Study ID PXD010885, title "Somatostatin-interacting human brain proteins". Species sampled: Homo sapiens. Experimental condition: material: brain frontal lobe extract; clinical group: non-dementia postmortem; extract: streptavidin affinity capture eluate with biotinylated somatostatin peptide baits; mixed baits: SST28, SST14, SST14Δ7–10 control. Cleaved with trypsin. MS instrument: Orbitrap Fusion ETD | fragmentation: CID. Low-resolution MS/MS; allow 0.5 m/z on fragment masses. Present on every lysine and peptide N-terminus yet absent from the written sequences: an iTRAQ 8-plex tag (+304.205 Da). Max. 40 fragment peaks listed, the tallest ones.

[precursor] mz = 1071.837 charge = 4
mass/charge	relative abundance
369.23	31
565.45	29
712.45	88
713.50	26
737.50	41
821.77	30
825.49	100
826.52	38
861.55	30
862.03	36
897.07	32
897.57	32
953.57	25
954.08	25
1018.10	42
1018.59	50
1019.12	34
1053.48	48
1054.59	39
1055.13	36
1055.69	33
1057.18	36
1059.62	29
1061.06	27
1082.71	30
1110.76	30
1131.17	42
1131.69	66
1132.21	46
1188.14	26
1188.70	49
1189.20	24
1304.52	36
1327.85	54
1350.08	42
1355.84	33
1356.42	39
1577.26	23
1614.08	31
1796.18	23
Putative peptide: KPPTFGDASVIALELLNSGYEFDEGSIIFNK, probability 0.90
PTMs: only the fixed ones | Matched intensity: 38% | From protein: ATP synthase F(1) complex subunit gamma, mitochondrial (ATP5F1C, P36542) | Species: Homo sapiens
Ions assigned: 825.49 = y4, 712.45 = y3, 1131.17 = b16 2+, 1018.10 = b14 2+, 737.50 = b1, 826.52 = y4 isotope, 897.07 = b12 2+, 369.23 = b1 2+, 1082.71 = y7, 861.55 = b11 2+, 565.45 = y2, 1188.14 = b17 2+, 713.50 = y3 isotope, 953.57 = b13 2+